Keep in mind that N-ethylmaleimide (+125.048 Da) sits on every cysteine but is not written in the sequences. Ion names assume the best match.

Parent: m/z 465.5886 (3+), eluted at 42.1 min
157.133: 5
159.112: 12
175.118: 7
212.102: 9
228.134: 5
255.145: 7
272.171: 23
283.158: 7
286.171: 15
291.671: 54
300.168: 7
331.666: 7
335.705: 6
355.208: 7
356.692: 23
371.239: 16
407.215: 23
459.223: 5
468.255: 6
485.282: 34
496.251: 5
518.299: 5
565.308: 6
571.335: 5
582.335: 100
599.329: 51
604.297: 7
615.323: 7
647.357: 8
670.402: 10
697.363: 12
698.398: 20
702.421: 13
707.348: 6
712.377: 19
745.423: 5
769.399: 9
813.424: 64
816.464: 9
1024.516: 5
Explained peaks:
175.118: y1
212.102: int. PN
255.145: y2-NH3
272.171: y2
283.158: y5-NH3++
291.671: y5++
300.168: b5++
355.208: b3
371.239: y3
407.215: b7++
459.223: int. PFVD
468.255: y4-NH3
485.282: y4
565.308: y5-NH3
571.335: a5
582.335: y5
599.329: b5
647.357: y11++
670.402: a6
697.363: y6
698.398: b6
712.377: int. PRPFVD
813.424: b7
1024.516: b9
Putative IDs:
  TPRPFVDPNVPR: firm, 99%
PTMs: none | Chemical formula: C63H99N19O17 | Monoisotopic mass: 1393.7466 Da | Error: -1.9 ppm | Bond coverage: 9 of 11 | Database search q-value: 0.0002 | Neutral mass: 1393.744 Da

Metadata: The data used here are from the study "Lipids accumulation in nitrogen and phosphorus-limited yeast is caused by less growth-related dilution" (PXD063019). Organisms in this study: Yarrowia lipolytica and Rhodotorula toruloides. Experimental condition: strain: IFO0880; material: cells; method: label-free data-dependent acquisition, Orbitrap Fusion Lumos. The sample was digested using trypsin. The technique used to fragment the peptides was HCD.